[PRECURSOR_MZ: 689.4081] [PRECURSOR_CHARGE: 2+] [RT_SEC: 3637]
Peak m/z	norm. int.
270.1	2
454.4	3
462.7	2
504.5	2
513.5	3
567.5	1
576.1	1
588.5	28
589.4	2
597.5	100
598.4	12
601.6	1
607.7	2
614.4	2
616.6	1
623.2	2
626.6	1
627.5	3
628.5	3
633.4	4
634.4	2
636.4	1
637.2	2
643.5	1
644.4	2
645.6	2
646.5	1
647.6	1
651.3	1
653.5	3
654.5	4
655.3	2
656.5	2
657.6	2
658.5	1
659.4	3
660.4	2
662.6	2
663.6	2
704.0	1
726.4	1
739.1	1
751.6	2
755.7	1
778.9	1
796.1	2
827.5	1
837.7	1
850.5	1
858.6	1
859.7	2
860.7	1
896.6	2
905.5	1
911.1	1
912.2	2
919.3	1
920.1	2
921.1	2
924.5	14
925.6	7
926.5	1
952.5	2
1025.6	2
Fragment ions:
mz,ion
454.4,b5
504.5,y9-H2O++
588.5,y11-H2O++
597.5,y11++
627.5,y5
924.5,y8
925.6,y8 isotope
Best match: AIPATPTVPILER (98%)
Elemental formula: C63H108N16O18 | Mass error: -0.8 ppm | Bonds covered: 3 of 12 | Neutral mass: 1376.802 Da | Residues whose order the peaks leave open: A1-I2, P3-T5, P6-V8, P9-R13

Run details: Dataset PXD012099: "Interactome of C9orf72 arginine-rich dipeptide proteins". Organism: Drosophila melanogaster. Experimental condition: material: brain (adult neurons); genotype: elavGS-driven polyPR (90-100 repeats) with GSTAP tag; treatment: bait: polyPR; extract: tandem affinity purification (GSTAP). Peptides were generated by digestion with trypsin. Mass spectrometer: LTQ Orbitrap Velos. Fragmentation method: CID. Fragment masses are of low resolution, good to about 0.5 m/z.